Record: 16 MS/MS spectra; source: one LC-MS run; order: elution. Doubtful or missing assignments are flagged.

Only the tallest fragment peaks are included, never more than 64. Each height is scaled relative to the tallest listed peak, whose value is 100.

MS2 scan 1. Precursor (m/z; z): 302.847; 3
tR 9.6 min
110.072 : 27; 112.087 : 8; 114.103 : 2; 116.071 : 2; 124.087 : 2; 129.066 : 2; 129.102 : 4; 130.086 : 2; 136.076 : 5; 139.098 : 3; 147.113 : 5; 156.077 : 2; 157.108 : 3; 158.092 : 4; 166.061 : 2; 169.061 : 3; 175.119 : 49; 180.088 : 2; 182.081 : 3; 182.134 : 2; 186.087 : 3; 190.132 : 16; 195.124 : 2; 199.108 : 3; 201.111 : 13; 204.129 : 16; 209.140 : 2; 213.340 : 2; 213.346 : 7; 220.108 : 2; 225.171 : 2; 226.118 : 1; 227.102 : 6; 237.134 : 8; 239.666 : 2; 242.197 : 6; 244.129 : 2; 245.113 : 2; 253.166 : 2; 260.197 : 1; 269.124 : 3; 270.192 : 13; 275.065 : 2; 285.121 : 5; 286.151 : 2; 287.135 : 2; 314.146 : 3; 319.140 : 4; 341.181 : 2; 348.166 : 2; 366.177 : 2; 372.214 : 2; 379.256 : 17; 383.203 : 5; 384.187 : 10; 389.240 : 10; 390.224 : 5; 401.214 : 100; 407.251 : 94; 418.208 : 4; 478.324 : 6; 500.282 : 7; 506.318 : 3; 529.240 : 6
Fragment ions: nothing assigned
Peptide: not identified

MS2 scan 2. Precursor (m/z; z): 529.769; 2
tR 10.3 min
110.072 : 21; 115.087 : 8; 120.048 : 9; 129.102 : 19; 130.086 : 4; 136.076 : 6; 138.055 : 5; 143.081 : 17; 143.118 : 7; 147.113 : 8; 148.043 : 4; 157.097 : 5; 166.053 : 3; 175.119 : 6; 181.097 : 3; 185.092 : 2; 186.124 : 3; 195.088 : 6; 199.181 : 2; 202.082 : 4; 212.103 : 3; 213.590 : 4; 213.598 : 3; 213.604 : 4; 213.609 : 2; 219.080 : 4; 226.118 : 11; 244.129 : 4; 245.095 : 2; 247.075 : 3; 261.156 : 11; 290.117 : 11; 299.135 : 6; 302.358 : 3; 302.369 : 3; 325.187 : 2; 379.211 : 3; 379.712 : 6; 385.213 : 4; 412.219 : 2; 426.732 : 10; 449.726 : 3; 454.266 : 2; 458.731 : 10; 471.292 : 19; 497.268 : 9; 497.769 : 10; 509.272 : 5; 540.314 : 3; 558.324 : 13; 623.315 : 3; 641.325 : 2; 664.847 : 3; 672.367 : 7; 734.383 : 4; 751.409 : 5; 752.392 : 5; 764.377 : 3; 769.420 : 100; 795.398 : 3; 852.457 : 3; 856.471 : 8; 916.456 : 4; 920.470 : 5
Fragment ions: nothing assigned
Peptide: no peptide assigned

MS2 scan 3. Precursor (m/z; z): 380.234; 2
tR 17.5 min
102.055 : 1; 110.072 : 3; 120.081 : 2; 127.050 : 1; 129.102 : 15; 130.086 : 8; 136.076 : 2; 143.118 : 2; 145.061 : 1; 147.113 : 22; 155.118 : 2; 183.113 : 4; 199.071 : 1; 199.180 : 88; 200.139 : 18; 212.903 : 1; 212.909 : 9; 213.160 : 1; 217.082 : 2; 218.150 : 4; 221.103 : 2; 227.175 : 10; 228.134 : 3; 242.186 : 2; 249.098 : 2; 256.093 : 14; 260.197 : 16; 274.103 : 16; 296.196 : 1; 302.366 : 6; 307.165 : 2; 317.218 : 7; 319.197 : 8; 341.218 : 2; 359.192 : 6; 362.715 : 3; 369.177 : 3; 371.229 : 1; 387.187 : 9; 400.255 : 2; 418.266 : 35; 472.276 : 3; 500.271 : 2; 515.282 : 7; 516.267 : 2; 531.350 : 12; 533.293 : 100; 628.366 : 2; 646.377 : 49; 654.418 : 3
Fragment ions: y_1 (147.113) | y_2 (260.197) | y_3 (317.218) | y_4 (418.266) | y_5 (533.293) | y_6 (646.377) | b_2 (227.175) | b_5 (500.271) | y_1-H2O (129.102) | y_1-NH3 (130.086) | y_2-H2O (242.186) | y_4-H2O (400.255) | y_5-H2O (515.282) | y_5-NH3 (516.267) | y_6-H2O (628.366) | a_2 (199.180) | a_5 (472.276) | parent-H2O++ (371.229) | int(DT-H2O) (199.071) | int(DT) (217.082) | int(DTG-H2O) (256.093) | int(DTG) (274.103) | int(IDTG) (387.187)
Peptide: LIDTGLK
Est. probability: 0.95
PTMs: none; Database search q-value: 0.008

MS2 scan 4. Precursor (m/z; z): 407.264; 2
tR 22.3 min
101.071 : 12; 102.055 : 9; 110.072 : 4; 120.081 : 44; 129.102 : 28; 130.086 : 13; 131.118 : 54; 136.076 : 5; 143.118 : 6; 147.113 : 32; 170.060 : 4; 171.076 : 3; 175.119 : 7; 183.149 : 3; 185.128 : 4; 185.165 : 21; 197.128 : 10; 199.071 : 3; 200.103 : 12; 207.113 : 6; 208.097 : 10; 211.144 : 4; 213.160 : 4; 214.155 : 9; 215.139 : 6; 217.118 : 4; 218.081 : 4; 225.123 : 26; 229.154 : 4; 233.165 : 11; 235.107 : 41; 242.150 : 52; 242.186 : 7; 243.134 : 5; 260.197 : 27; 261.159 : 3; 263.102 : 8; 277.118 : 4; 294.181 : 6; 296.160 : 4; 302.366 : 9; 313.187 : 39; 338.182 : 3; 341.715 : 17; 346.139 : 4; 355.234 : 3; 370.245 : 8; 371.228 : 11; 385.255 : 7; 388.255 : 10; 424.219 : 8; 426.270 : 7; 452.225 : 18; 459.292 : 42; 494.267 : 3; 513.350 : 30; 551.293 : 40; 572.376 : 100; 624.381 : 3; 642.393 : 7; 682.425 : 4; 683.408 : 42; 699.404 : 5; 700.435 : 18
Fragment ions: y_1 (147.113) | y_2 (260.197) | y_3 (388.255) | y_4 (459.292) | y_5 (572.376) | y_6 (700.435) | b_2 (242.150) | b_3 (355.234) | b_4 (426.270) | y_1-H2O (129.102) | y_1-NH3 (130.086) | y_2-H2O (242.186) | y_3-H2O (370.245) | y_3-NH3 (371.228) | y_6-NH3 (683.408) | b_2-NH3 (225.123) | a_2 (214.155) | int(IA) (185.128) | int(AQ) (200.103) | int(QIA) (313.187) | immonium Q (101.071)
Peptide: LQIAQLK
Est. probability: 0.98
PTMs: none; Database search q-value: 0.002

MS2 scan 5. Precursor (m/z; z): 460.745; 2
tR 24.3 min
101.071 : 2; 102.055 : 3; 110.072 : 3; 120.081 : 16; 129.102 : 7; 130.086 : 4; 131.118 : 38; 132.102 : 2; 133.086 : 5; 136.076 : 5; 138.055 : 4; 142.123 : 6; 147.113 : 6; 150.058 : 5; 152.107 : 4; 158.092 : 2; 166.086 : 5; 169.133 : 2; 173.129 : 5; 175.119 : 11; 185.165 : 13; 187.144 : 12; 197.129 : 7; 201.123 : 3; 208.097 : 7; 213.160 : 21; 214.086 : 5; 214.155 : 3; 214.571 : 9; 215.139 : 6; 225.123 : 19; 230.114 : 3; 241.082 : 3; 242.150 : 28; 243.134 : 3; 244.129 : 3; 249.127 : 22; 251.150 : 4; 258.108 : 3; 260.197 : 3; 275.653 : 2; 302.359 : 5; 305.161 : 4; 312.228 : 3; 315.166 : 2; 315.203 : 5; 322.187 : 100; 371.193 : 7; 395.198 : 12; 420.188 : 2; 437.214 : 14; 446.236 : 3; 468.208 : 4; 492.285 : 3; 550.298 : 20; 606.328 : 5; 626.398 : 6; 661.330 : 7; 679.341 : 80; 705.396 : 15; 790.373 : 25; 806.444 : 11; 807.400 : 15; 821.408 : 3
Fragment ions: y_1 (175.119) | y_2 (322.187) | y_4 (550.298) | y_4++ (275.653) | y_5 (679.341) | b_2 (242.150) | b_3 (371.193) | y_1-NH3 (158.092) | y_2-NH3 (305.161) | y_5-H2O (661.330) | b_2-NH3 (225.123) | b_4-H2O (468.208) | a_1 (101.071) | a_2 (214.155) | int(LE-CO) (215.139) | int(LE) (243.134) | immonium E (102.055) | immonium F (120.081)
Peptide: QLEDLFR
Est. probability: 0.25
Alternatives: LQEDLFR (0.05)
These differ by one swap of neighbours.

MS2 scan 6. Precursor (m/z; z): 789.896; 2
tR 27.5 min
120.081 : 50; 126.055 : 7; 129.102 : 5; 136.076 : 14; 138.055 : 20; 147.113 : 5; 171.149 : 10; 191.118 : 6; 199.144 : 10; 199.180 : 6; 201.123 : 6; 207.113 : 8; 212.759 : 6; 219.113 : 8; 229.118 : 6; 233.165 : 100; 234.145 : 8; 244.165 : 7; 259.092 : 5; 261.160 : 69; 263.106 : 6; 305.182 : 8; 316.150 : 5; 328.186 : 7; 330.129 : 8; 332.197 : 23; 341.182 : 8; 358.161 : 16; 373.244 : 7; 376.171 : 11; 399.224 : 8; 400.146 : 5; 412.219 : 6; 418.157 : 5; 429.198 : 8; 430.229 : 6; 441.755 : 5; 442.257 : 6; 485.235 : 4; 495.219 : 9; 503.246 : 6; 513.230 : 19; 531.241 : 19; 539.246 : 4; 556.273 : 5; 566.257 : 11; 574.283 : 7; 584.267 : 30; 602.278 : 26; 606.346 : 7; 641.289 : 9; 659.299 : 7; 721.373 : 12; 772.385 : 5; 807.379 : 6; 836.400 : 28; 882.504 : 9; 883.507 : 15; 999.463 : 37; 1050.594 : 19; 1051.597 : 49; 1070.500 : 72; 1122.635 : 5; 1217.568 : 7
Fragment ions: nothing assigned
Peptide: unidentified

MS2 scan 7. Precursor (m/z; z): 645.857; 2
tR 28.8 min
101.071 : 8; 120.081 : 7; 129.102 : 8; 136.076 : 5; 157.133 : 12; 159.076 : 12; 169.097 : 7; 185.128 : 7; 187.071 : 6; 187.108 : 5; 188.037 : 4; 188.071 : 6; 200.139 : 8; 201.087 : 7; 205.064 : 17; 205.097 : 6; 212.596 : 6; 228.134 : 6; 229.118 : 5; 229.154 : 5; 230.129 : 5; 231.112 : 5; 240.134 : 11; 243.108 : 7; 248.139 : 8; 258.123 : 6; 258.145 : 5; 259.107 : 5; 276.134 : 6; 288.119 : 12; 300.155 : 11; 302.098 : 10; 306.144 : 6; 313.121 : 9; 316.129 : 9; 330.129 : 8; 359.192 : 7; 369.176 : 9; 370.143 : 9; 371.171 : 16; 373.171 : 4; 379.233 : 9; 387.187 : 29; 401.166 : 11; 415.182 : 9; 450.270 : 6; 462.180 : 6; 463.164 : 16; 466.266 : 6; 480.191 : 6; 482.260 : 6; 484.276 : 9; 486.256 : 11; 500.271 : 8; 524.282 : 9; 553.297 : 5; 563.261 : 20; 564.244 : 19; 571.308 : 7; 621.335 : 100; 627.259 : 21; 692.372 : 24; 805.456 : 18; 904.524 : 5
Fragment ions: nothing assigned
Peptide: no reliable match

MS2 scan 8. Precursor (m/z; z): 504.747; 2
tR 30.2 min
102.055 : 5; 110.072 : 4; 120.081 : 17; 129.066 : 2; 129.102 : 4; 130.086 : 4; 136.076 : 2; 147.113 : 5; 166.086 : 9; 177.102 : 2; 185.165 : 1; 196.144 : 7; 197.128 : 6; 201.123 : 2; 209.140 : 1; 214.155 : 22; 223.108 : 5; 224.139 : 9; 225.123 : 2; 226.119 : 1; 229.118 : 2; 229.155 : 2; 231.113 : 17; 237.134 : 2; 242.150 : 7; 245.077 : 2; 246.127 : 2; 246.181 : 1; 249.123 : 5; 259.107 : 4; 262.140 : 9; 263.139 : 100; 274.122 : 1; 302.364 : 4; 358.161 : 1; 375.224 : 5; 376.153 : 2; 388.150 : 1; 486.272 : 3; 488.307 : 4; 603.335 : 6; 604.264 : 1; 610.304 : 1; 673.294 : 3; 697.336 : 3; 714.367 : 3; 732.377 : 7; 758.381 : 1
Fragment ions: y_1 (147.113) | y_2 (262.140) | y_3 (375.224) | y_4 (488.307) | y_5 (603.335) | y_6 (732.377) | y_1-H2O (129.102) | y_1-NH3 (130.086) | y_6-H2O (714.367) | b_2-H2O (259.107) | b_3-H2O (388.150) | a_1 (102.055) | a_2 (249.123) | int(EDL) (358.161) | immonium F (120.081)
Peptide: EFEDLLDK
Est. probability: 0.99
PTMs: none; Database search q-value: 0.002

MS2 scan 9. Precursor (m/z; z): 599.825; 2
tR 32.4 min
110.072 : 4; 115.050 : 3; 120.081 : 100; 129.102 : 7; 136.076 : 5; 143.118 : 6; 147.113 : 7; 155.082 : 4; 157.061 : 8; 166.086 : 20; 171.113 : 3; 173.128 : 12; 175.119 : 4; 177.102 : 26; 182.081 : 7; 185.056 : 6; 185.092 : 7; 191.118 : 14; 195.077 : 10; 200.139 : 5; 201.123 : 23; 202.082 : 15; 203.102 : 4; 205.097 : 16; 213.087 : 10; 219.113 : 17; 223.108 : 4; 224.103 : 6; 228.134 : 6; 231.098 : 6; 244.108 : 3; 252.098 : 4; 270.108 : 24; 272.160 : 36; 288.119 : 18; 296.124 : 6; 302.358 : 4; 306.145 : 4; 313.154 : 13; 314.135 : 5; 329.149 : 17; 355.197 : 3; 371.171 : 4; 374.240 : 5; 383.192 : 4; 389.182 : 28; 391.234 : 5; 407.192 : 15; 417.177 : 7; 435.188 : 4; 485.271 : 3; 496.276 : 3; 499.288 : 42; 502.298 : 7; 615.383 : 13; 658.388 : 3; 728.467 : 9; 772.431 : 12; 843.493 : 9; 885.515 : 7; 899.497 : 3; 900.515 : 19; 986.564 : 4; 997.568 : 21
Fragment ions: y_1 (175.119) | y_5 (658.388) | y_6 (772.431) | y_7 (885.515) | y_8 (986.564) | b_2 (213.087) | b_3 (314.135) | y_8-NH3++ (485.271) | b_2-H2O (195.077) | b_3-H2O (296.124) | a_2 (185.092)
Peptide: DPTLNQLIER
Est. probability: 0.85
PTMs: none; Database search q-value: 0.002

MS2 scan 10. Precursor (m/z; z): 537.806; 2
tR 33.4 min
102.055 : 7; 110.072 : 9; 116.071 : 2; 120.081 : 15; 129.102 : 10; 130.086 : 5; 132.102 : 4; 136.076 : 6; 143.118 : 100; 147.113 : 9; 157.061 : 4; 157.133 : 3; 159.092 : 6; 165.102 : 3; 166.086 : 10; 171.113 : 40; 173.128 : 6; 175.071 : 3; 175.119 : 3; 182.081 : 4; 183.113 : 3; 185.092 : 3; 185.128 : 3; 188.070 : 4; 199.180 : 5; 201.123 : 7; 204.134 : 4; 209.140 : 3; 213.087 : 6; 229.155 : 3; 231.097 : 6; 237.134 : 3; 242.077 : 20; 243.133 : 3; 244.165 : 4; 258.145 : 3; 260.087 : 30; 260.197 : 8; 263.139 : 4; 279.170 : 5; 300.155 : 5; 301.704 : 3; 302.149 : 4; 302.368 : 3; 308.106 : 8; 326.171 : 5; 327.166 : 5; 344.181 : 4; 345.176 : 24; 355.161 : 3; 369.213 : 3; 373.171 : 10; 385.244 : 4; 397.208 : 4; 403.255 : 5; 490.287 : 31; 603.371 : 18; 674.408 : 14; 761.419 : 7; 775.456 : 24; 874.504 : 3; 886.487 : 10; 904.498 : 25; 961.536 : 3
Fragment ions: nothing assigned
Peptide: no confident match

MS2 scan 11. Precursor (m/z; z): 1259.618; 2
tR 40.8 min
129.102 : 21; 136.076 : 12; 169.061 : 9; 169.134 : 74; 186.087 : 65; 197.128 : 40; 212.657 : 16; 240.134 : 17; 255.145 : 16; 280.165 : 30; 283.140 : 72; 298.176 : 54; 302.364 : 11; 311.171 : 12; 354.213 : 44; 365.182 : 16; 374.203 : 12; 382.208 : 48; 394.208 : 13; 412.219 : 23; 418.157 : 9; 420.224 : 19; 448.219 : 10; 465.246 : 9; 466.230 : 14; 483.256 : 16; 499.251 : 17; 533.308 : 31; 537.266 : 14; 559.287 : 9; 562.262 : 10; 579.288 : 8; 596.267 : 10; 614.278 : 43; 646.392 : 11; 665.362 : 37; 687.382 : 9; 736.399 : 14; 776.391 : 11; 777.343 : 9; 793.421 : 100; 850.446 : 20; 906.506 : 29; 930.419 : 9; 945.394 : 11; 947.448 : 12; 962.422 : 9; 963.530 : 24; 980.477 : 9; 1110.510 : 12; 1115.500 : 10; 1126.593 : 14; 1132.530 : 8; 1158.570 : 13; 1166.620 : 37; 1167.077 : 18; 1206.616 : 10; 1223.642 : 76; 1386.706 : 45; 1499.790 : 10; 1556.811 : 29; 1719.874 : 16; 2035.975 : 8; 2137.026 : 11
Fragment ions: nothing assigned
Peptide: not identified

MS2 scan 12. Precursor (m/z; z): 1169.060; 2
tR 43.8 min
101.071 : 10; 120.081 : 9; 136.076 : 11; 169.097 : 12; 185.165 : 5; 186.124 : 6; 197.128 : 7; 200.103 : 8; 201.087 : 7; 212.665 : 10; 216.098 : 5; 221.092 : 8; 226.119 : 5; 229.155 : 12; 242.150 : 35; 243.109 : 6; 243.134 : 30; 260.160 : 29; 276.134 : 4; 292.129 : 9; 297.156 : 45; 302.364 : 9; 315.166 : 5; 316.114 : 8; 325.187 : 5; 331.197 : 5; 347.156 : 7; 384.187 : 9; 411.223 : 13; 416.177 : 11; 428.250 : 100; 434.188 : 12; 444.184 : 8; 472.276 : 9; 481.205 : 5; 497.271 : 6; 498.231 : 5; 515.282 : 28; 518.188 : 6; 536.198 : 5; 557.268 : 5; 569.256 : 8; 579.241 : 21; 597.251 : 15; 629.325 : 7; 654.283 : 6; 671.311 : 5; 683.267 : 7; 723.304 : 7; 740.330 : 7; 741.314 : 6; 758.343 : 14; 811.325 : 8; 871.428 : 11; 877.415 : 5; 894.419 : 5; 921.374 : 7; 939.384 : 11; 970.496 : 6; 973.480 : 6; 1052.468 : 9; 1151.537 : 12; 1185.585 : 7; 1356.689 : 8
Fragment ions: nothing assigned
Peptide: none found

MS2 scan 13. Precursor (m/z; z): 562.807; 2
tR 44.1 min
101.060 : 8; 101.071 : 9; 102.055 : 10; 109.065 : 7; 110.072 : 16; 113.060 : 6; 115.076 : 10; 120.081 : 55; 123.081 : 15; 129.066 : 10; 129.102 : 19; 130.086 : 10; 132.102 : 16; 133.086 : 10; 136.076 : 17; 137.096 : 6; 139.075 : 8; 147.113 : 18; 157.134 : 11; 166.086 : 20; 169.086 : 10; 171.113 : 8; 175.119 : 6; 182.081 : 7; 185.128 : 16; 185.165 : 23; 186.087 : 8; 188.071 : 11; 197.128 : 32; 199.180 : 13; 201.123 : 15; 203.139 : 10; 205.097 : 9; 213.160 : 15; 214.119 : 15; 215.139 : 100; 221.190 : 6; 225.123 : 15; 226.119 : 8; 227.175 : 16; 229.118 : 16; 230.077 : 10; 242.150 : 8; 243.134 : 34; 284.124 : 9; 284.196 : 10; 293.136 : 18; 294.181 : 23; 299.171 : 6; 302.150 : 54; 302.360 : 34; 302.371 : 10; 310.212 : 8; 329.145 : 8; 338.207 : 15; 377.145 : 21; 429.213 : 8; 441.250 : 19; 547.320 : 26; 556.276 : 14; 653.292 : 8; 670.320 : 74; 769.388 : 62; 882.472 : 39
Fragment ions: y_1 (147.113) | y_2 (294.181) | y_3 (441.250) | y_4 (556.276) | y_5 (670.320) | y_6 (769.388) | y_7 (882.472) | b_2 (243.134) | y_1-H2O (129.102) | y_1-NH3 (130.086) | y_5-NH3 (653.292) | b_2-H2O (225.123) | b_3-H2O (338.207) | a_1 (102.055) | a_2 (215.139) | int(LV-CO) (185.165) | int(LL-CO) (199.180) | int(LV) (213.160) | int(VN) (214.119) | int(LL) (227.175) | int(ND) (230.077) | int(VND) (329.145) | int(NDF) (377.145) | immonium F (120.081)
Peptide: ELLVNDFFK
Est. probability: 0.90
PTMs: none; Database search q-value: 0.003

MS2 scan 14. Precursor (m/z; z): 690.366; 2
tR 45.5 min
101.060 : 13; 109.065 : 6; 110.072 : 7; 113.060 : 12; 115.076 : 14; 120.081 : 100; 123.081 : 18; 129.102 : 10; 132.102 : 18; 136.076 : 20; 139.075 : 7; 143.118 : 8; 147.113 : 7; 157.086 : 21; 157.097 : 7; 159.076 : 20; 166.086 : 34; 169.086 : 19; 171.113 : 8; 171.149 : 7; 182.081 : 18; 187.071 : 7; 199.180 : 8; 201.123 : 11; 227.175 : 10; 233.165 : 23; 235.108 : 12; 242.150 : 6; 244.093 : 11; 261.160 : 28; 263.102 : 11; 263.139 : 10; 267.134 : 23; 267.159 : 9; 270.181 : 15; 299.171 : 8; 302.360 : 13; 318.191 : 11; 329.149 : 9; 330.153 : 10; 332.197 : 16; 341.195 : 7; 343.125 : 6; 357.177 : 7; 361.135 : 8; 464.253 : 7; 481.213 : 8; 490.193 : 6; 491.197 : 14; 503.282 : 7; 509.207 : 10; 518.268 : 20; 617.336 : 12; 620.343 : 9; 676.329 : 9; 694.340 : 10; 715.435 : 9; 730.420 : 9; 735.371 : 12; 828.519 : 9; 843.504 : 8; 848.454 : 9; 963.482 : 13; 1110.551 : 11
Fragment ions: y_1 (147.113) | y_4 (464.253) | y_6 (620.343) | y_7 (735.371) | y_8 (848.454) | y_9 (963.482) | y_10 (1110.551) | b_2 (157.097) | b_3 (270.181) | a_2 (129.102) | immonium F (120.081)
Peptide: VGLFDIDGVM[+15.9949]LGK
Est. probability: 0.99
PTMs: oxidation on M10; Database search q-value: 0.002

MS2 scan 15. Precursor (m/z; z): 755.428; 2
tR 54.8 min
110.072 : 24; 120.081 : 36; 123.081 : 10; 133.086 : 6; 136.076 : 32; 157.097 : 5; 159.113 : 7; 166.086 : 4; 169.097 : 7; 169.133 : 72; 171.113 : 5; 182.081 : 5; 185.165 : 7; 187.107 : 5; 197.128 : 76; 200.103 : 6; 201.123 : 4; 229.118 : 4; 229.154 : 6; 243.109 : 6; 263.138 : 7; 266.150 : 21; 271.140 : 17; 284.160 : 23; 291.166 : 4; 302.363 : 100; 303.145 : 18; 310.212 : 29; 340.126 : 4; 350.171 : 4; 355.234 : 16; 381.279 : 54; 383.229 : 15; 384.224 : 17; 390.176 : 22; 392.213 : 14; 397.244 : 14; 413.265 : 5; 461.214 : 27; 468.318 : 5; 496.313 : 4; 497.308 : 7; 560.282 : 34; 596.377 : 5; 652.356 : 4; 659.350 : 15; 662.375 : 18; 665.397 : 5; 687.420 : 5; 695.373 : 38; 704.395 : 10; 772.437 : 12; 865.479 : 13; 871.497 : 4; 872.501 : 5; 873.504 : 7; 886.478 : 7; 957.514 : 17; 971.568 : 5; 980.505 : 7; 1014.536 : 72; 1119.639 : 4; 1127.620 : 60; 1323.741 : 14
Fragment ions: nothing assigned
Peptide: unassigned

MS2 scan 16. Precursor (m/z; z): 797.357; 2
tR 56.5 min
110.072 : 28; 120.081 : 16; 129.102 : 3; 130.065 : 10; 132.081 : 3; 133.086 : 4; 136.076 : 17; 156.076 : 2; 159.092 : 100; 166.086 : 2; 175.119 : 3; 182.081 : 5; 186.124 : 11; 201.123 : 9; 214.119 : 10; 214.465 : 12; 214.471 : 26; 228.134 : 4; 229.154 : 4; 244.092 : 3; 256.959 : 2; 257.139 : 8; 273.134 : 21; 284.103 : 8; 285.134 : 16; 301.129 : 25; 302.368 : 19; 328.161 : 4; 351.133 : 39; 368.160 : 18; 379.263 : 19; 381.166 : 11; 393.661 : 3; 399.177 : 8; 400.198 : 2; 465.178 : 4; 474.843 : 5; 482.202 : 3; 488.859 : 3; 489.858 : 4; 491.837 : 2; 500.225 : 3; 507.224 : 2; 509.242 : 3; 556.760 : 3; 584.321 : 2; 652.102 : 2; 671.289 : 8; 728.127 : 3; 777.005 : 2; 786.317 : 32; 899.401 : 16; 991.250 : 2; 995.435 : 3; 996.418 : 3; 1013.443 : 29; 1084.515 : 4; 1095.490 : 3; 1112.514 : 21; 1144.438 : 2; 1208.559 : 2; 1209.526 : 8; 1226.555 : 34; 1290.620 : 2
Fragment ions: nothing assigned
Peptide: no peptide assigned

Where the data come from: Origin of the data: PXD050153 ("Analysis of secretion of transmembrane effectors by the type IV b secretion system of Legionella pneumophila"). Taxon: Legionella pneumophila. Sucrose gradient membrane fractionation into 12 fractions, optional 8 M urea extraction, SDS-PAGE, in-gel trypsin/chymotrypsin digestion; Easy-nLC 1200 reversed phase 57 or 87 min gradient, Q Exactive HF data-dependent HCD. Digestion was done with trypsin. Fragmentation was carried out by HCD.